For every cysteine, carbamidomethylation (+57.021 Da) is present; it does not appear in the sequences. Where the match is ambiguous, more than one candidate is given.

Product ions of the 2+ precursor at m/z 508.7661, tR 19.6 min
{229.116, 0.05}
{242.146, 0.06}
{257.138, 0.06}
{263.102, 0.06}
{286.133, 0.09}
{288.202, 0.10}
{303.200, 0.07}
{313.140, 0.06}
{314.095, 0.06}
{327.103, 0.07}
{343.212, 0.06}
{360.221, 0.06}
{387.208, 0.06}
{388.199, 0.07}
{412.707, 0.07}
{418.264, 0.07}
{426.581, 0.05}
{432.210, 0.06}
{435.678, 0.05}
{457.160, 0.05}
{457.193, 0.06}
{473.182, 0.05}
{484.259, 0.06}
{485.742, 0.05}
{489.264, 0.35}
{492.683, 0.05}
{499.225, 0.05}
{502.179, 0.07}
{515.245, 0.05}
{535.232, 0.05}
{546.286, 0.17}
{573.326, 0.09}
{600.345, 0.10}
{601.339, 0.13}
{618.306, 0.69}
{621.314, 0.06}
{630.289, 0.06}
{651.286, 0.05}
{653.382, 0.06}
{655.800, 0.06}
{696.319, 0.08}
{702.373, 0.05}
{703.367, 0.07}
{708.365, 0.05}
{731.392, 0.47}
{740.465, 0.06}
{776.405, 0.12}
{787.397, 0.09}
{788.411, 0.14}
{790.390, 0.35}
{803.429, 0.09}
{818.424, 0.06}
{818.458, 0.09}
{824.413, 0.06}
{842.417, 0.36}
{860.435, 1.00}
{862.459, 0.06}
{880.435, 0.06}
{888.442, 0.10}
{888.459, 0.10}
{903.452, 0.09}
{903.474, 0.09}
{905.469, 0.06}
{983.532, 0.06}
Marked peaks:
mz,ion
303.200,y3
360.221,y4
489.264,y5
618.306,y6
731.392,y7
860.435,y8
286.133,b3
842.417,y8-H2O
696.319,b7-H2O
229.116,internal VE
Putative peptide: GVEIEEGGVK (prob. 99%)
Mass error: -0.9 ppm | Share of listed intensity explained: 44% | Protein match: Septin-1 (SEPTIN1, Q8WYJ6) | Protein positions: 78-87 | Measured neutral mass: 1015.518 Da

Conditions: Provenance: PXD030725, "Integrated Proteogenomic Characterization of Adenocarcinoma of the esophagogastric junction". Organism: Homo sapiens. Conditions of this sample: material: esophagogastric junction tissue. Protein digestion was performed with trypsin. Data were collected on autoflex.